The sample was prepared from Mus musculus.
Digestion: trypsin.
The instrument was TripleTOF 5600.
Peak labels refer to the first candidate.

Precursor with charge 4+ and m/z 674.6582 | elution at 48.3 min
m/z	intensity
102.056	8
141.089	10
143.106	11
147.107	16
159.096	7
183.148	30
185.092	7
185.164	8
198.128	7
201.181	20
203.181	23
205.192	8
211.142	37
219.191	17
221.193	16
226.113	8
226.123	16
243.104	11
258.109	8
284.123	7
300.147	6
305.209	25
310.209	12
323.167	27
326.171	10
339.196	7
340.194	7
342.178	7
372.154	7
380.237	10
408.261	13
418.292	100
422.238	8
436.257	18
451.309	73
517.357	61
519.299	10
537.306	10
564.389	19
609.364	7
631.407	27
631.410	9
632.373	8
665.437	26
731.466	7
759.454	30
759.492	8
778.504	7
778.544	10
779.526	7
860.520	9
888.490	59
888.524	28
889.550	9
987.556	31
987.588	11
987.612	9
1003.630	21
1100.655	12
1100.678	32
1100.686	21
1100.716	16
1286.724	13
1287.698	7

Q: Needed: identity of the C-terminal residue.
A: K, lysine.

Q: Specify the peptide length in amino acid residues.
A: Residues: 19.

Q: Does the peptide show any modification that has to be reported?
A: Yes. Present: an iTRAQ 8-plex tag on the N-terminus and an iTRAQ 8-plex tag on K19.

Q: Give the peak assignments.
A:
451.309: y1 +K[iTRAQ8plex]
564.389: y2 +I
665.437: y3 +T
778.544: y4 +L
1003.630: y6 +PQ
1100.686: y7 +P
418.292: b1 +[iTRAQ8plex]-L
517.357: b2 +V
631.407: b3 +N
759.454: b4 +Q
888.524: b5 +E
987.588: b6 +V
1100.655: b7 +L
1286.724: b9 +AD
889.550: y5-NH3
731.466: a4
284.123: internal ADP
310.209: internal PLV
323.167: internal PPQ
326.171: internal DPL
422.238: internal VPPQ
632.373: internal PLVPPQ
305.209: tag ion

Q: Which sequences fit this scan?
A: [iTRAQ8plex]-LVNQEVLADPLVPPQLTIK[iTRAQ8plex]
Posterior probability: 99%

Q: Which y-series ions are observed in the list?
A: y1, y2, y3, y4, y6 and y7.

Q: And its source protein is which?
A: NADH-ubiquinone oxidoreductase 75 kDa subunit, mitochondrial (Ndufs1, Q91VD9), residues 674 to 692.